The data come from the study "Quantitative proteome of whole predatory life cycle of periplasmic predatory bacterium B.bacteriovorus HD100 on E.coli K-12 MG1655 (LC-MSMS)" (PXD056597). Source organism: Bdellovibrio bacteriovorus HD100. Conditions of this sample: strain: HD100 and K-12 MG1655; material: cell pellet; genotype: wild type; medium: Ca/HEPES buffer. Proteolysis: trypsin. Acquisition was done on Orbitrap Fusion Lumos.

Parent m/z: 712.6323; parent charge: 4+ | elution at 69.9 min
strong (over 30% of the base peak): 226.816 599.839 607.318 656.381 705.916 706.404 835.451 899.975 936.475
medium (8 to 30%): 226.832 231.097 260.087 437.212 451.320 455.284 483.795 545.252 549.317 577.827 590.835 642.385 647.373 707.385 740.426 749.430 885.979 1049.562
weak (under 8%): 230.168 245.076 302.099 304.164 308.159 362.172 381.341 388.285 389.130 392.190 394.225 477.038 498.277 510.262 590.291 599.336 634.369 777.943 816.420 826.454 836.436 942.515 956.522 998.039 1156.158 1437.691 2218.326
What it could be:
1) (+304.21)-GK(+304.21)DGMTIVSGDEITEVPTYAR 99%
Mods: a TMTpro tag on the N-terminus and a TMTpro tag on K2; Formula: C111[13C]14H205N27[15N]4O41S; Calculated monoisotopic mass: 2846.4981 Da; Error: +0.7 ppm; Intensity explained: 76%; Backbone bonds with an ion: 13 of 20; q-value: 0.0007; Source protein: ADP-heptose synthase (rfaE, Q6MPW9); Location: 260-280; Organism: Bdellovibrio bacteriovorus; Neutral mass: 2846.500 Da; Order not shown by the fragments: G1-D3, T14-V16, T18-R21
Matched peaks: [(231.10, "internal TE"), (245.08, "internal DE"), (260.09, "internal SGD"), (302.10, "internal GDE"), (304.16, "y5^2"), (362.17, "internal PTY"), (389.13, "internal SGDE"), (392.19, "y3-NH3"), (455.28, "b3^2"), (483.80, "b4^2"), (510.26, "y4"), (549.32, "b5^2"), (590.29, "y5-NH3"), (590.84, "b6-H2O^2"), (599.84, "b6^2"), (607.32, "y5"), (647.37, "b7-H2O^2"), (656.38, "b7^2"), (705.92, "b8^2"), (740.43, "b9-H2O^2"), (749.43, "b9^2"), (777.94, "b10^2"), (816.42, "y15-H2O^2"), (826.45, "b11-H2O^2"), (835.45, "b11^2"), (899.98, "b12^2"), (936.48, "y8"), (956.52, "b13^2"), (998.04, "b14-H2O^2"), (1049.56, "y9"), (1437.69, "y13")]